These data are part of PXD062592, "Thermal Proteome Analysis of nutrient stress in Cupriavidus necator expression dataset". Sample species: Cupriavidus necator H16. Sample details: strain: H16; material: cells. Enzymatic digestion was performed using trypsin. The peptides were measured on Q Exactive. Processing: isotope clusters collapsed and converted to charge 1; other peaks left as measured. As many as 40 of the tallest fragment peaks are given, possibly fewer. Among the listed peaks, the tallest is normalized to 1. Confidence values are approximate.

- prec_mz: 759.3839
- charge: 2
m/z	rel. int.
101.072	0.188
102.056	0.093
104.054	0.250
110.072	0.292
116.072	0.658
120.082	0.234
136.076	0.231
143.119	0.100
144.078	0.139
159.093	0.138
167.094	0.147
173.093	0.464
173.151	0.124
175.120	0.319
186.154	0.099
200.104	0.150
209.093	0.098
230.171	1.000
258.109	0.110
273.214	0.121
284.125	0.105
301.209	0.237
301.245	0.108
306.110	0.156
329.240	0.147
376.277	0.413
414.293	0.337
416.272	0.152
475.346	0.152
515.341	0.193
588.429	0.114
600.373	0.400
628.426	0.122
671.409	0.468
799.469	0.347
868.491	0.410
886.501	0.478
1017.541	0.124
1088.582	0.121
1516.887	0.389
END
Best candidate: [TMT6plex]-ALWAQSMAQEGP
Probability correct: 0.95
Molecular formula: C64[13C]4H105N16[15N]O20S
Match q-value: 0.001
Order taken from the database: Q9-E10
Assigned peaks: 101.072 imm Q, 102.056 imm E, 104.054 imm M, 116.072 y1, 159.093 imm W, 173.093 y2, 200.104 internal AQ, 230.171 intact tag, 258.109 internal QE, 273.214 a1, 284.125 y3-18, 301.209 b1, 414.293 b2, 600.373 b3, 671.409 b4, 799.469 b5, 868.491 b6-18, 886.501 b6, 1017.541 b7, 1088.582 b8